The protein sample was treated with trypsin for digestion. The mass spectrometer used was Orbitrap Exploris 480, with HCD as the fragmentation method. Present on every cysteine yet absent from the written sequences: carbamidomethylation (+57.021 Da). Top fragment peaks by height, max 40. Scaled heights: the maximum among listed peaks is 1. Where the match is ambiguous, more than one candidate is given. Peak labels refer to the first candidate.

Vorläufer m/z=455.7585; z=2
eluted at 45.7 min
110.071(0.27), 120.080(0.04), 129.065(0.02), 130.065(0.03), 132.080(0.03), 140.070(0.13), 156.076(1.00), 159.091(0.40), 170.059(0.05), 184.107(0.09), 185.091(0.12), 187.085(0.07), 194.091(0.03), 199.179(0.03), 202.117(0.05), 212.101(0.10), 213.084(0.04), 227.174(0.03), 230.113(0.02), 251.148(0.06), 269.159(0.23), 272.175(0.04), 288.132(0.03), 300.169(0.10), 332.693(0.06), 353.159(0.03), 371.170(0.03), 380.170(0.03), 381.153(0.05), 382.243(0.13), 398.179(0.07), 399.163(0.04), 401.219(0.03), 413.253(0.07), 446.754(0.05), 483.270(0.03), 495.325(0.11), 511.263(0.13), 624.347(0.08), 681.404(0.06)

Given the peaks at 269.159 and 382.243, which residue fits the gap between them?
The residue matching the gap of 113.084 is leucine or isoleucine (L/I), residue mass 113.084.

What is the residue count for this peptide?
Length: 7 residues.

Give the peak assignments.
imm. H = 110.071, y1+ = 156.076, imm. W = 159.091, LL-CO internal = 199.179, a2+ = 202.117, b2-H2O+ = 212.101, b2-NH3+ = 213.084, LL internal = 227.174, b2+ = 230.113, y2-H2O+ = 251.148, y2+ = 269.159, WL-CO internal = 272.175, TW internal = 288.132, WL internal = 300.169, y3+ = 382.243, b3-H2O+ = 398.179, b3-NH3+ = 399.163, TWL internal = 401.219, WLL internal = 413.253, precursor-H2O++ = 446.754, y4+ = 495.325, b4-H2O+ = 511.263, b5-H2O+ = 624.347, y5+ = 681.404

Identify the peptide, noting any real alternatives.
QTWLLLH (prob. 0.99)

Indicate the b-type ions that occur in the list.
b2.

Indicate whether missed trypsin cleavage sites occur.
None.

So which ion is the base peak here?
m/z: 156.076 | Ion: y1+ | Description: the last residue (H), charge 1+